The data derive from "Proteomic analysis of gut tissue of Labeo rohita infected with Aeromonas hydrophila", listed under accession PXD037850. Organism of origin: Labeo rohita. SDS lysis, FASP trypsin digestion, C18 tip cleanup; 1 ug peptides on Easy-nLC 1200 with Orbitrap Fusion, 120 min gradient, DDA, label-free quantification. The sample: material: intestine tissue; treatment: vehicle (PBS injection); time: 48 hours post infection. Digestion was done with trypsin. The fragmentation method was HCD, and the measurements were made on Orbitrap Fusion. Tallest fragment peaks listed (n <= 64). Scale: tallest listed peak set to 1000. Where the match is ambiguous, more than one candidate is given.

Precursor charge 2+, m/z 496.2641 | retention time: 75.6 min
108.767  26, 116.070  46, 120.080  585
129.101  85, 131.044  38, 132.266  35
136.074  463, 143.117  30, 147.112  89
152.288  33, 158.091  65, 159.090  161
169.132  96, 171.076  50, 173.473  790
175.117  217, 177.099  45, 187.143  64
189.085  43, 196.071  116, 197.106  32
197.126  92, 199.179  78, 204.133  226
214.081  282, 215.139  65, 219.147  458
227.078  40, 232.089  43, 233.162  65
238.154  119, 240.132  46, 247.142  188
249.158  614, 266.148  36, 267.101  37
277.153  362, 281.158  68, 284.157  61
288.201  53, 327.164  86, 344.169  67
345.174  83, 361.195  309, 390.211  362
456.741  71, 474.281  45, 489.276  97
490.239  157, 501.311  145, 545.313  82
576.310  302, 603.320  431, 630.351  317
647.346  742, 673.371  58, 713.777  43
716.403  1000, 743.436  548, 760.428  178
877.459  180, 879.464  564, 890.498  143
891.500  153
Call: [Carbamyl]-STIASVWGK (moderate)
Measured neutral mass: 990.514 Da
Explained peaks: 147.112 y1, 204.133 y2, 390.211 y3, 489.276 y4, 576.310 y5, 647.346 y6, 760.428 y7, 131.044 b1, 232.089 b2, 345.174 b3, 129.101 y1-H2O, 214.081 b2-H2O, 327.164 b3-H2O, 159.090 immonium W